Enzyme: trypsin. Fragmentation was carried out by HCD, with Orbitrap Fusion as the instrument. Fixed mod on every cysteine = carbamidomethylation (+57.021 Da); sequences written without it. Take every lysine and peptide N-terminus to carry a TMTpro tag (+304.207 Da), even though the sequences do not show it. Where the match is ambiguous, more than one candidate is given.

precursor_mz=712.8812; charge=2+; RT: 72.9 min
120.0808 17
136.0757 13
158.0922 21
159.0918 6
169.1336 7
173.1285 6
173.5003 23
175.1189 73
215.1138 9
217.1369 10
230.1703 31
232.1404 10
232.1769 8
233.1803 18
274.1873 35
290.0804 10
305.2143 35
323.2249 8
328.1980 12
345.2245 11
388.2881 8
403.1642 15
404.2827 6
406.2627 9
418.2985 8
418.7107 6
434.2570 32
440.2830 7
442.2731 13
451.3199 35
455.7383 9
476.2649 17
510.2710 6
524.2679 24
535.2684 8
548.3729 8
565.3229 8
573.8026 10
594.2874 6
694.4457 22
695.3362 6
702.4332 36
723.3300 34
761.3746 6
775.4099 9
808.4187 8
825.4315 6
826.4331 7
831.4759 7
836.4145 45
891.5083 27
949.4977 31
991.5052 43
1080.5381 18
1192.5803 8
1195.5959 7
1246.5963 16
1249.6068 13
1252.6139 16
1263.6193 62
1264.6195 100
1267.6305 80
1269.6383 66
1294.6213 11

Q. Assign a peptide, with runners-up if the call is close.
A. ECELLMLGR 99%

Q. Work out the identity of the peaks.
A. 158.0922 y1-NH3, 175.1189 y1, 215.1138 y2-NH3, 232.1404 y2, 305.2143 whole tag, 328.1980 y3-NH3, 345.2245 y3, 403.1642 internal-CEL, 406.2627 a1, 434.2570 b1, 476.2649 y4, 594.2874 b2, 695.3362 a3, 702.4332 y6, 723.3300 b3, 808.4187 a4, 831.4759 y7, 836.4145 b4, 949.4977 b5, 991.5052 y8, 1080.5381 b6

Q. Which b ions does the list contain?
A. b1, b2, b3, b4, b5 and b6.

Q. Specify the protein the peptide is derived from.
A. Zinc finger ZZ-type and EF-hand domain containing 1 (Zzef1, D3ZG78), residues 943 to 951 (shared; other genes: 1).

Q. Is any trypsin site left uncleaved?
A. No missed cleavages.